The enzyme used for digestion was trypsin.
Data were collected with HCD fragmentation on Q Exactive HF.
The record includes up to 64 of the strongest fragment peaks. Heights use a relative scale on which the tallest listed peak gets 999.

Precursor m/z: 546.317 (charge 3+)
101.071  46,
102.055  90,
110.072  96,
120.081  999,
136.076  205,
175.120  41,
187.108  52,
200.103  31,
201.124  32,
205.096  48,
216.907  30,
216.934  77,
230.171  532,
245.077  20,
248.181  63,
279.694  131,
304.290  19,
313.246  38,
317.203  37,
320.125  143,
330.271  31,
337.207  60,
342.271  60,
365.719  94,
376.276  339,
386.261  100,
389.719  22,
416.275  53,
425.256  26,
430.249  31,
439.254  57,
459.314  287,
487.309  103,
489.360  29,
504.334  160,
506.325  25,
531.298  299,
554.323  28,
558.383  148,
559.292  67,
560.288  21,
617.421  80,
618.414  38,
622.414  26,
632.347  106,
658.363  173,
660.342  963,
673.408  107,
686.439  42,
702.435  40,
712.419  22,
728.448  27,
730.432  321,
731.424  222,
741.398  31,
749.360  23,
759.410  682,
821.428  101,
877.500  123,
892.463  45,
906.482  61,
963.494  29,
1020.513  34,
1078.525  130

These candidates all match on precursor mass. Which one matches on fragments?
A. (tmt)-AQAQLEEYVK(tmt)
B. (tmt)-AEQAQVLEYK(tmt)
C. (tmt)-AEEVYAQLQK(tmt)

Answer C: (tmt)-AEEVYAQLQK(tmt).

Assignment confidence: 0.99
Fragment matches:
imm. Q 101.07
imm. E 102.06
imm. Y 136.08
tag ion 230.17
y1 376.28
b2 430.25
y2-17 487.31
y2 504.33
a3 531.30
b3 559.29
y3 617.42
b4 658.36
y4-17 728.45
b5 821.43
b6 892.46
b7 1020.51